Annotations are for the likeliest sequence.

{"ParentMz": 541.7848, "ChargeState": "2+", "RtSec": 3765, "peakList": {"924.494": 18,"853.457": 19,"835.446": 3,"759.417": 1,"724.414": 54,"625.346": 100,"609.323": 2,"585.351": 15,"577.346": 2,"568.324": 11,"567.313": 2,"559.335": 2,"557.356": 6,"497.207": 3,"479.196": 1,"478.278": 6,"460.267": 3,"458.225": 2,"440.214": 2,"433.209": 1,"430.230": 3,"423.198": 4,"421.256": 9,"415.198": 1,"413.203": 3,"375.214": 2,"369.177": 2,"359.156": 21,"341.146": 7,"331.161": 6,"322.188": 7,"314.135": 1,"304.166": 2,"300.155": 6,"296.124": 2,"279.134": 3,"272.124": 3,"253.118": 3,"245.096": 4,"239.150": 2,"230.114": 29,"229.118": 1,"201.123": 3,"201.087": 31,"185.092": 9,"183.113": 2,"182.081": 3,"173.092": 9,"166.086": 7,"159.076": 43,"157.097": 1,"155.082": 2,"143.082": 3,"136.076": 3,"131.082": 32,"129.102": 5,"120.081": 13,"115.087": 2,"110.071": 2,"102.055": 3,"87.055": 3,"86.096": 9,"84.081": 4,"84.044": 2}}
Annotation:
166.09 → y1 +F
322.19 → y2 +R
421.26 → y3 +V
568.32 → y4 +F
625.35 → y5 +G
724.41 → y6 +V
853.46 → y7 +E
924.49 → y8 +A
159.08 → b2 +SA
230.11 → b3 +A
359.16 → b4 +E
458.23 → b5 +V
835.45 → y7-H2O
341.15 → b4-H2O
440.21 → b5-H2O
131.08 → a2
331.16 → a4
430.23 → a5
115.09 → AA-CO internal
129.10 → VG-CO internal
143.08 → AA internal
157.10 → VG internal
173.09 → AE-CO internal
201.09 → AE internal
201.12 → EV-CO internal
229.12 → EV internal
272.12 → AAE internal
300.16 → AEV internal
304.17 → VGF internal
433.21 → EVGF internal
460.27 → GFVR internal
84.04 → imm(E-H2O)
102.06 → imm(E)
120.08 → imm(F)
Match: SAAEVGFVRF
Estimated confidence: high
Mods: none | Elemental formula: C50H75N13O14 | Monoisotopic mass: 1081.5556 Da | Precursor error: -0.6 ppm | Intensity explained: 82% | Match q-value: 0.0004 | Protein: DNA mismatch repair protein Msh2 (MSH2, P43246) | Species: Homo sapiens | Stretches of unproven order: S1-A2

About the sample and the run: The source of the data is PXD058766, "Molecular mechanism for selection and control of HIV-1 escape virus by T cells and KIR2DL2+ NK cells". Organisms in this study: Homo sapiens and Human immunodeficiency virus 1. Sample conditions: strain: CD4.221-C*12:02; material: B lymphoblastoid cells; treatment: HIV-1 NL4-3 PolV472A infection; genotype: virus Pol V472A mutant; time: 3 days post infection; extract: HLA class I peptides (W6/32 immunoprecipitation); fraction: even fraction pool. No protease was added before measurement. Note that the instrument was Q Exactive HF.